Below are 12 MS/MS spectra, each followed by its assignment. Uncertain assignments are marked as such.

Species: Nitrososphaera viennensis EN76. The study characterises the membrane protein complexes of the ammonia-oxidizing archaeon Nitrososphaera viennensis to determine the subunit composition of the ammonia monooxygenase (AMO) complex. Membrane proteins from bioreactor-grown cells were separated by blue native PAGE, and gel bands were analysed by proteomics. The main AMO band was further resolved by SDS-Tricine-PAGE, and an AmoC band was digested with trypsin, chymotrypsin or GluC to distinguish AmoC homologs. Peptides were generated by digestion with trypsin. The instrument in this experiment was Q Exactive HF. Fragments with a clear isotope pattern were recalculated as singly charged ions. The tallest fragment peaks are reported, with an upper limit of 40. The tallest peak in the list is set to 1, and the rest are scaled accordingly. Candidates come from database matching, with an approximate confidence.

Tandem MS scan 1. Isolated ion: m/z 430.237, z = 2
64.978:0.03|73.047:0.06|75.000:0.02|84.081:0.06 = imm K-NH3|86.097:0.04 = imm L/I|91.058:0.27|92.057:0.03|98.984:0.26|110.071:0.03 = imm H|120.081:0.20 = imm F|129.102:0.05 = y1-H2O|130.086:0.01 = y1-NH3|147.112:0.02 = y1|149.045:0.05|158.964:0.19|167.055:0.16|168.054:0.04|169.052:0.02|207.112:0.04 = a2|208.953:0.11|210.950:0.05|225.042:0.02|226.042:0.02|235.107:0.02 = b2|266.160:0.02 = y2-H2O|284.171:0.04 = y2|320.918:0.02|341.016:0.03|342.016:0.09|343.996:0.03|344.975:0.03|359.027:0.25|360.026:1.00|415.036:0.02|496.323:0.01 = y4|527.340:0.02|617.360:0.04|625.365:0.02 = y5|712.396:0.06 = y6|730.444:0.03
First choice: FSELVHK
Posterior probability: 90%
Not ruled out: none found

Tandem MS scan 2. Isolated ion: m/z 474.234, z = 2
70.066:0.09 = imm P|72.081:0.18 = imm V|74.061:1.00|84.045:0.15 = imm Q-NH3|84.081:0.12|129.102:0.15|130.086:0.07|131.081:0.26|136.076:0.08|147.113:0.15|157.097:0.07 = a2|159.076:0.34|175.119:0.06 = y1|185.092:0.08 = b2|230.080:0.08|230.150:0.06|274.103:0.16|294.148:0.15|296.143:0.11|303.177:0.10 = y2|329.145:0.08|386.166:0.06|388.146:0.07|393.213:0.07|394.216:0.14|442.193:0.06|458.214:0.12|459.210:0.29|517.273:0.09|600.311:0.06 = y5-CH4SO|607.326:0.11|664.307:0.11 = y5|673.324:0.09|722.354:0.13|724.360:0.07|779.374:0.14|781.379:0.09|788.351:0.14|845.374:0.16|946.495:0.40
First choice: SPVVM[Oxidation]DQR
Posterior probability: 90%
Not ruled out: none found

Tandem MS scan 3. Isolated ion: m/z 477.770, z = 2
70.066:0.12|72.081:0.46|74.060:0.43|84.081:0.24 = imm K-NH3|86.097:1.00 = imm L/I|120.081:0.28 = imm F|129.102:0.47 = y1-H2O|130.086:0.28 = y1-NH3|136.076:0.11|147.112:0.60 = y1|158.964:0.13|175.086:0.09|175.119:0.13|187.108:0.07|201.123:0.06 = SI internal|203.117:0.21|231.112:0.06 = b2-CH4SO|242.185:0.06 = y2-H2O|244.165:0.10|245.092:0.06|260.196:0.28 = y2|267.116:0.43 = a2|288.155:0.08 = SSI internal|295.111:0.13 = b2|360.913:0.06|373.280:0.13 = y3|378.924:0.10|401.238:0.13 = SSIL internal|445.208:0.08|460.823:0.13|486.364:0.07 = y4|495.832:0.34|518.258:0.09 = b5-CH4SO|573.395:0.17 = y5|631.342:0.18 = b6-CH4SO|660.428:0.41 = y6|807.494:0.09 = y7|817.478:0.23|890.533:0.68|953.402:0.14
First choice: M[Oxidation]FSSILLK
Posterior probability: 99%
Not ruled out: none found

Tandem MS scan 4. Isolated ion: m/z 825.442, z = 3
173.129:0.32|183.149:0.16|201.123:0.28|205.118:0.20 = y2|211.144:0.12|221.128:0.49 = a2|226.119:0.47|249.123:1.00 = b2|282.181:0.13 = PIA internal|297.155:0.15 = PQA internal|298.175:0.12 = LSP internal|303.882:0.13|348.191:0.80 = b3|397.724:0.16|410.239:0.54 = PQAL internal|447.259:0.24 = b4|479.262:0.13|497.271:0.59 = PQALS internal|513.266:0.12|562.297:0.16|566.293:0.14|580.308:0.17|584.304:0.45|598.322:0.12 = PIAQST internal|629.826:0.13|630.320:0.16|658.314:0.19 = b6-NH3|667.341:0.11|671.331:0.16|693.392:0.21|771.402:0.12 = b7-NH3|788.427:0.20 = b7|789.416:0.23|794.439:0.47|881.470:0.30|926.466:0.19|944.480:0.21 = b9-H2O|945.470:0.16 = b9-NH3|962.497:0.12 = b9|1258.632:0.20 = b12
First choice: TFVVNNISSPQALSPIAQSTITVS
Posterior probability: 90%
Not ruled out: none found

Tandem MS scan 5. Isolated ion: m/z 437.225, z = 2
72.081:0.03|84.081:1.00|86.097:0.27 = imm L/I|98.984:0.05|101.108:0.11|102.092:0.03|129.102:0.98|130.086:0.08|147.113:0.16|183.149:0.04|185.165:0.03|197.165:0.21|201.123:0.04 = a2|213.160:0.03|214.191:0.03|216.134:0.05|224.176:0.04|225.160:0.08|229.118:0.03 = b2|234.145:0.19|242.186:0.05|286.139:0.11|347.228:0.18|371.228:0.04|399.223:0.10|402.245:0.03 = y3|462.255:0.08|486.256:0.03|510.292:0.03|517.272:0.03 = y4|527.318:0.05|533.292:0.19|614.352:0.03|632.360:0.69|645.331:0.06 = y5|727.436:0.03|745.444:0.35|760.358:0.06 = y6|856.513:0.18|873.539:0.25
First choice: LDQDLNR
Posterior probability: 90%
Not ruled out: none found

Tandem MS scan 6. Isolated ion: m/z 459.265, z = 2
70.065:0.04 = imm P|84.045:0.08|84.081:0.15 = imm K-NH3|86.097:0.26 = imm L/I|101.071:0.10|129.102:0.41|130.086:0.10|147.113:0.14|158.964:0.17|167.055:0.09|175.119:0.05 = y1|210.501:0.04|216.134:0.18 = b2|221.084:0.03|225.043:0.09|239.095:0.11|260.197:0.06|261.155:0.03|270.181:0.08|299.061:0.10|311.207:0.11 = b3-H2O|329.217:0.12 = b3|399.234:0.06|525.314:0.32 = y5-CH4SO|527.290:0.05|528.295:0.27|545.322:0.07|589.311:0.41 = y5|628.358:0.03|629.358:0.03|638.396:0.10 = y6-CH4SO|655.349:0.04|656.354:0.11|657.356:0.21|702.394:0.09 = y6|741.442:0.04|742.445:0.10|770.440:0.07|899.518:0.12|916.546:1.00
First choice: SKLPVAM[Oxidation]R
Posterior probability: 90%
Not ruled out: none found

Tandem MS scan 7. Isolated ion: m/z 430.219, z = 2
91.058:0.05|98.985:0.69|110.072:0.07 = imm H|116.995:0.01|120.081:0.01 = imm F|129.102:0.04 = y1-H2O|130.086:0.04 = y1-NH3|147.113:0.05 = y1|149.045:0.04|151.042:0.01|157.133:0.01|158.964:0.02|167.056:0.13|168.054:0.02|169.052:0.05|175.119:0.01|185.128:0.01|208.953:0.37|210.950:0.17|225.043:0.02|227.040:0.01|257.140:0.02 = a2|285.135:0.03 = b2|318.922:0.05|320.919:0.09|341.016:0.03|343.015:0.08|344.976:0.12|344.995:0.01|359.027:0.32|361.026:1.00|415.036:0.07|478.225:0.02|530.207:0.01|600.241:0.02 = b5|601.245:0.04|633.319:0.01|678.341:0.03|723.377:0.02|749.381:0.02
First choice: HFEDAIK
Posterior probability: 90%
Not ruled out: none found

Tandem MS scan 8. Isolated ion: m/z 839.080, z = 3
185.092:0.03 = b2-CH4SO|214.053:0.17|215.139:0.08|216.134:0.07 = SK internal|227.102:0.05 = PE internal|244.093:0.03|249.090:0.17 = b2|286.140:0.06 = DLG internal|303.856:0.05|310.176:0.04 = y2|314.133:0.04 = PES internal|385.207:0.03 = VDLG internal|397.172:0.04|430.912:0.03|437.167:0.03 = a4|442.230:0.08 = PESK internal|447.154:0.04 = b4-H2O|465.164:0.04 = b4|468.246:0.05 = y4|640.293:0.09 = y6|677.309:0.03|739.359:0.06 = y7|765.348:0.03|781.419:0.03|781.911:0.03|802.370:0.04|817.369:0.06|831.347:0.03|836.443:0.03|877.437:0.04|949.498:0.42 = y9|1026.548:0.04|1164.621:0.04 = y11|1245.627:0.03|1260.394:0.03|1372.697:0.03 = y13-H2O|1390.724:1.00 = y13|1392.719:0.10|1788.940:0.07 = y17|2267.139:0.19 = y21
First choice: TM[Oxidation]SEYVDLGIPESKPIVGDSAYK
Posterior probability: 90%
Not ruled out: none found

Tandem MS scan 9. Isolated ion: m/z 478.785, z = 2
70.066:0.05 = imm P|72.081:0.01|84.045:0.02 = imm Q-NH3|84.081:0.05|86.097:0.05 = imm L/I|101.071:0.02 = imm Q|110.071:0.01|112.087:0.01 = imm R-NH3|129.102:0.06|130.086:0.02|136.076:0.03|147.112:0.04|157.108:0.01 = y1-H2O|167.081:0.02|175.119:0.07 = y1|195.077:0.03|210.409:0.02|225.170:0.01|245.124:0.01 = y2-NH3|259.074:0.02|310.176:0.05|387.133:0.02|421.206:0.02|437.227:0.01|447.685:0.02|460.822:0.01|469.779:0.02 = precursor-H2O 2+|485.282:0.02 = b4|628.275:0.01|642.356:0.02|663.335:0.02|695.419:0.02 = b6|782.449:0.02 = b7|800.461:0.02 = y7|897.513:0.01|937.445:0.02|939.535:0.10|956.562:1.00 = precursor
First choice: RIQSPLSR
Posterior probability: 90%
Not ruled out: none found

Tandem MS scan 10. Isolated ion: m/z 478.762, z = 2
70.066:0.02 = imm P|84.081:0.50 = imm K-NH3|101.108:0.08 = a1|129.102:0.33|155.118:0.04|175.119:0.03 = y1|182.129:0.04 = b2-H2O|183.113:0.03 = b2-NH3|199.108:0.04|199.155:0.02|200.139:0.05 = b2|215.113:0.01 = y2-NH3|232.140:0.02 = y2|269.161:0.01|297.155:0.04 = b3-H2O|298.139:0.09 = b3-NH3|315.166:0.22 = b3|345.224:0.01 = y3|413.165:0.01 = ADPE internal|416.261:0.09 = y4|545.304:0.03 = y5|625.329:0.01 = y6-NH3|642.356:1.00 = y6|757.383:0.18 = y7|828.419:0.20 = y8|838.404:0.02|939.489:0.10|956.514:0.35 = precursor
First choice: KADPEAIGR
Posterior probability: 99%
Not ruled out: none found

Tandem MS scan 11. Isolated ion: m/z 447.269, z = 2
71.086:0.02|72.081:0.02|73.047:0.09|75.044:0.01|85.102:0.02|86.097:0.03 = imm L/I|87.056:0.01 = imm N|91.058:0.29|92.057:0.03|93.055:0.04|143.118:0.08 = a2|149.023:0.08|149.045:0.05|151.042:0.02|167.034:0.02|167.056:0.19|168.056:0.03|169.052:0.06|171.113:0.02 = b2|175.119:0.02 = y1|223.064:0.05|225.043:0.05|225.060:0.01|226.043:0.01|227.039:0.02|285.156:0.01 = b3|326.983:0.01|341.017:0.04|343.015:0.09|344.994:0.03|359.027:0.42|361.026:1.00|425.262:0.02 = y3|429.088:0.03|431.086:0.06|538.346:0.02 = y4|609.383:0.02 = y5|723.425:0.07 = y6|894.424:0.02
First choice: GINALHIR
Posterior probability: 90%
Not ruled out: none found

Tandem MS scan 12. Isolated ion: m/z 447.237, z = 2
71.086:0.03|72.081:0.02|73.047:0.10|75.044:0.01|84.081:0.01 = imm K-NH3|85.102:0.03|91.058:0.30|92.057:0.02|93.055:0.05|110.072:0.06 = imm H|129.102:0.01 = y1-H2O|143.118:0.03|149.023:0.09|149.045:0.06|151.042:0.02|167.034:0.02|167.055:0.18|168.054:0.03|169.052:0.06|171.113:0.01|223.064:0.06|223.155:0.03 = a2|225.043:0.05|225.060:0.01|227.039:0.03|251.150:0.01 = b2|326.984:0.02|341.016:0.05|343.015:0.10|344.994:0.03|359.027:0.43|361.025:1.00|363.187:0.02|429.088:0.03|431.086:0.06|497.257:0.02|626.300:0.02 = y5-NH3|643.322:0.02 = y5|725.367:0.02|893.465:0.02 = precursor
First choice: HILMHDK
Posterior probability: 60%
Not ruled out: none found